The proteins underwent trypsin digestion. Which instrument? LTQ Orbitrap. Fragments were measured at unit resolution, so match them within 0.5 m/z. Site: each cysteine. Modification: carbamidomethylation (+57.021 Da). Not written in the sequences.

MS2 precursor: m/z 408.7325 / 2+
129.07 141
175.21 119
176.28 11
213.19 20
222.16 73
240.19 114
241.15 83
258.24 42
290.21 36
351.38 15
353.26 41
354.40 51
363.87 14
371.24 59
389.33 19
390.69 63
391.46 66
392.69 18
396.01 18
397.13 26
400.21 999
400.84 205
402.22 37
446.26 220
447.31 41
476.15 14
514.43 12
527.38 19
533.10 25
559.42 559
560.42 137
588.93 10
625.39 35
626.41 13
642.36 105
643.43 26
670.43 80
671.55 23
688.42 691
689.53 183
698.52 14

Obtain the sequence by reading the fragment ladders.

Precursor: m/z 408.7325; charge: 2+; neutral mass: 815.450 Da.

y series, C-terminal residue first, counted from water plus a proton (19.018):
y1 175.21: +156.19 = R
y2 290.21: +115.00 = D
y? 446.26: +156.05 = possibly R, or G + V (order not shown)
y? 559.42: +113.16 = L/I
y? 688.42: +129.00 = E
Last y ion to whole peptide (MH+): 128.04 = K/Q

b ladder as read from the N-terminus, with a proton (1.007) as the base:
b2 258.24: +257.23 = possibly A + W, or C(+57.02) + P, or E + K/Q, or R + T (order not shown)
b? 527.38: +269.14 = possibly L/I + R (order not shown)
b? 642.36: +114.98 = D
From the end of the b ladder to the whole peptide (MH+, less water): 156.09 = R

Together the steps give (K/Q)EL<156.05>DR, with each open stretch written as its mass. Leu and Ile weigh the same, so both are written L.

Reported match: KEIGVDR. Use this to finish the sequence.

156.05 Da is GV, whose residues add up to 156.090.
The peptide's calculated mass is 815.450 Da.

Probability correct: 99%
Annotated peaks: 175.21 y1; 290.21 y2; 446.26 y4; 559.42 y5; 688.42 y6; 258.24 b2; 527.38 b5; 642.36 b6; 670.43 y6-H2O; 240.19 b2-H2O; 353.26 b3-H2O; 354.40 b3-NH3; 625.39 b6-NH3; 400.21 precursor-H2O 2+; 447.31 y4 M+1; 560.42 y5 M+1; 626.41 b6-NH3 M+1; 643.43 b6 M+1; 671.55 y6-H2O M+1; 689.53 y6 M+1